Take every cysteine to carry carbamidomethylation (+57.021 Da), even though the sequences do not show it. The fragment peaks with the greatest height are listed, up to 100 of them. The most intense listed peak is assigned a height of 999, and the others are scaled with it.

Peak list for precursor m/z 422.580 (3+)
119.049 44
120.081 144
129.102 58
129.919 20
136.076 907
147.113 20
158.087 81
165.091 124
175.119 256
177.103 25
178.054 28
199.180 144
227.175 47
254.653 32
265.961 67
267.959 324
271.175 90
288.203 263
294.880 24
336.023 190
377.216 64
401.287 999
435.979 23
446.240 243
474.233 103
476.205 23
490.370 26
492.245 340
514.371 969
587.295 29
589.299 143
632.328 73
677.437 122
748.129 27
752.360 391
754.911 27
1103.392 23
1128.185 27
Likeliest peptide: KTFDPYIIIR
Estimated confidence: 0.99
PTMs: none; Intensity explained: 76%; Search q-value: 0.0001
Peak annotations:
  401.287 y3
  514.371 y4
  136.076 immonium Y
  752.360 b6
  492.245 b4
  288.203 y2
  175.119 y1
  199.180 internal II-CO
  120.081 immonium F
  589.299 b5
  677.437 y5
  474.233 b4-H2O
  271.175 y2-NH3
  377.216 b3
  227.175 internal II

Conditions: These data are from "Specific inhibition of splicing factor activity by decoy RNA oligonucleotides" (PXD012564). Biological source: Homo sapiens. Experimental condition: strain: HEK293; material: nuclear extract; extract: biotinylated RNA oligonucleotide pull-down. Protease used: trypsin. Measured on Q Exactive. Fragment peaks have been charge-reduced to 1+ wherever their charge could be determined.